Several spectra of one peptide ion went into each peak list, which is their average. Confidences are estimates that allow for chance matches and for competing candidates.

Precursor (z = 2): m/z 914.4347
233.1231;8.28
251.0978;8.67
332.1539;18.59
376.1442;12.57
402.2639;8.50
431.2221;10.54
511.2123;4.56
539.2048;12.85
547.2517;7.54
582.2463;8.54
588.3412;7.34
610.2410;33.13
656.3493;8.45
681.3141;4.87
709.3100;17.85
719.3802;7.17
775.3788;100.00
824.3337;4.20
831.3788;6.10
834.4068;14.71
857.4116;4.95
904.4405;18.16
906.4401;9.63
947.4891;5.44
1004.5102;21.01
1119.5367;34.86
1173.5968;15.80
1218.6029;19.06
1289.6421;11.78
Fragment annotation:
| m/z | ion |
|---|---|
| 402.2639 | y4 |
| 588.3412 | y5 |
| 719.3802 | y6 |
| 834.4068 | y7 |
| 947.4891 | y8 |
| 1004.5102 | y9 |
| 1119.5367 | y10 |
| 1218.6029 | y11 |
| 1289.6421 | y12 |
| 775.3788 | y14^2 |
| 376.1442 | b3 |
| 539.2048 | b4 |
| 610.2410 | b5 |
| 709.3100 | b6 |
| 824.3337 | b7 |
| 251.0978 | a2 |
| 511.2123 | a4 |
| 582.2463 | a5 |
| 681.3141 | a6 |
| 332.1539 | internal PYA |
| 431.2221 | internal PYAV |
Proposed peptide: DYPYAVDGLDMWAAIK (prob. 0.99)
Elemental formula: C85H122N18O25S
Matched intensity: 82%
Residues the ladder does not order: D1-Y2, A13-K16

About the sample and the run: Sample: Zea mays. Precursor fragmentation: CID.